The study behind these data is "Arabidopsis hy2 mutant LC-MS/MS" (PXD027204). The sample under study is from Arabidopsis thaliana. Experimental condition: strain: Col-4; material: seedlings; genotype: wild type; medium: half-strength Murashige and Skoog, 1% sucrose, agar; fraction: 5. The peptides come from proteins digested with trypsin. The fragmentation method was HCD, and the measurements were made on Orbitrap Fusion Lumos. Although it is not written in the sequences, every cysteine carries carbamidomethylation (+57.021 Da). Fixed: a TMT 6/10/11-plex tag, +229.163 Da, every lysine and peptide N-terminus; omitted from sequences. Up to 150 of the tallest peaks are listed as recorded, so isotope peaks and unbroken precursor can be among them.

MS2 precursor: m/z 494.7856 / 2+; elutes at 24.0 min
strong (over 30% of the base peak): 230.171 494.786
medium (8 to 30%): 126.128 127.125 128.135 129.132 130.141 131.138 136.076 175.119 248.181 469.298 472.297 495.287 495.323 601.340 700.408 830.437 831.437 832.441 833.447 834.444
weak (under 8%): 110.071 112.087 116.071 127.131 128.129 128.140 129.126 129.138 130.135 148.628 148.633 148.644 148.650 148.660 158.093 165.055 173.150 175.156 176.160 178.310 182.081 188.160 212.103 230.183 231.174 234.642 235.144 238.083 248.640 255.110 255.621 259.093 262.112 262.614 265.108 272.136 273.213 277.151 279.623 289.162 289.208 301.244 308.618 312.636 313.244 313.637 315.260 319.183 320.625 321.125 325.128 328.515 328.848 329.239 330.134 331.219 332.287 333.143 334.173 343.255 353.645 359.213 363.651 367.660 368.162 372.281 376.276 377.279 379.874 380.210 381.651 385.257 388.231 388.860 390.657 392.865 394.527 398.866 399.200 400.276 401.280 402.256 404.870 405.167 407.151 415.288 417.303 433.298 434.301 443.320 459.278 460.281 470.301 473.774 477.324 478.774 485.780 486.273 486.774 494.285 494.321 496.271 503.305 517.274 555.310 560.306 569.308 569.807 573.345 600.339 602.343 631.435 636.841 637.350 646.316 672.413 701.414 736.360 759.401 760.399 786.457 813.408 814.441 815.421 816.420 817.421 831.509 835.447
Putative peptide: LEEAAAR
ID confidence: 70%
Other candidates: nothing close
Observed mass: 987.557 Da
Annotated peaks: y1 175.119, y4 388.231, y5 517.274, y6 646.316, b1 343.255, b2 472.297, b3 601.340, y1-NH3 158.093, a1 315.260, a3 573.345, parent-H2O^2+ 485.780, parent-NH3^2+ 486.273, parent^2+ 494.786, immonium R-NH3 112.087, cleaved tag 230.171, tag reporter 126.128, tag reporter 127.125, tag reporter 127.131, tag reporter 128.129, tag reporter 128.135, tag reporter 128.140, tag reporter 129.126, tag reporter 129.132, tag reporter 129.138, tag reporter 130.135, tag reporter 130.141, tag reporter 131.138, cleaved tag isotope 231.174, parent-NH3^2+ isotope 486.774, parent^2+ isotope 495.287, b3 isotope 602.343